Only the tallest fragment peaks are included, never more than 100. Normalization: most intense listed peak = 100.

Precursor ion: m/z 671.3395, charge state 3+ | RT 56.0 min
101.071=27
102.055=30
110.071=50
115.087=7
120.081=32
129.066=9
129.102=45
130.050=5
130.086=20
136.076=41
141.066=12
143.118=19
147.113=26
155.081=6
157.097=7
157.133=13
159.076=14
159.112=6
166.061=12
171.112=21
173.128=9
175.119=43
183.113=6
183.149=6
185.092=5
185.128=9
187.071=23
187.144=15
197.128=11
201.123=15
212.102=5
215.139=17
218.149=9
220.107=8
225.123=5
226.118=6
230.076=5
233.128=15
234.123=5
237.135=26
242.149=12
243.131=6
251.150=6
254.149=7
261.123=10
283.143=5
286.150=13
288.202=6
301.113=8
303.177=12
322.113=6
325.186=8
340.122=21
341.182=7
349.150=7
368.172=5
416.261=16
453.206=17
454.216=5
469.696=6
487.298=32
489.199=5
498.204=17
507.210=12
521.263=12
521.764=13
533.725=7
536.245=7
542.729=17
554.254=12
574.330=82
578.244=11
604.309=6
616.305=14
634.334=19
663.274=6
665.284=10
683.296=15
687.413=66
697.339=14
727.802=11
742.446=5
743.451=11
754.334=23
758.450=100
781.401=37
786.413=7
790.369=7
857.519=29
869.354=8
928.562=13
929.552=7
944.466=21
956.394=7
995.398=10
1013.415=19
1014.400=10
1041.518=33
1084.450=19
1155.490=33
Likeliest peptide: DSHLTEAN(deam)SGAAVALSAIQR
Conf.: firm, 99%
Other possibilities: none found
Formula: C83H138N26O32; Precursor error: -0.2 ppm; Explained intensity: 62%; Bonds covered: 17 of 19; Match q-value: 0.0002; Residues the ladder does not order: D1-H3
Annotated peaks: 175.119 -> y1; 303.177 -> y2; 416.261 -> y3; 487.298 -> y4; 574.330 -> y5; 687.413 -> y6; 758.450 -> y7; 857.519 -> y8; 928.562 -> y9; 340.122 -> b3; 453.206 -> b4; 554.254 -> b5; 683.296 -> b6; 754.334 -> b7; 869.354 -> b8; 956.394 -> b9; 1013.415 -> b10; 507.210 -> b10²⁺; 1084.450 -> b11; 542.729 -> b11²⁺; 1155.490 -> b12; 578.244 -> b12²⁺; 286.150 -> y2-NH3; 322.113 -> b3-H2O; 536.245 -> b5-H2O; 665.284 -> b6-H2O; 469.696 -> b9-H2O²⁺; 995.398 -> b10-H2O; 498.204 -> b10-H2O²⁺; 533.725 -> b11-H2O²⁺; 790.369 -> b17-NH3²⁺; 129.066 -> internal GA; 141.066 -> internal SA-H2O; 143.118 -> internal AV-CO; 157.133 -> internal AL-CO; 159.076 -> internal SA; 171.112 -> internal AV; 173.128 -> internal LS-CO; 183.113 -> internal LS-H2O; 185.128 -> internal AL; 187.071 -> internal AN(deam); 187.144 -> internal LT-CO; 197.128 -> internal LT-H2O; 201.123 -> internal LS; 215.139 -> internal LT; 242.149 -> internal IQ; 251.150 -> internal HL; 101.071 -> Q immonium; 102.055 -> E immonium; 110.071 -> H immonium

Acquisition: In terms of species, the sample is from Drosophila melanogaster. enzyme=trypsin. Mass spectrometer: Q Exactive. Fragmentation method: HCD.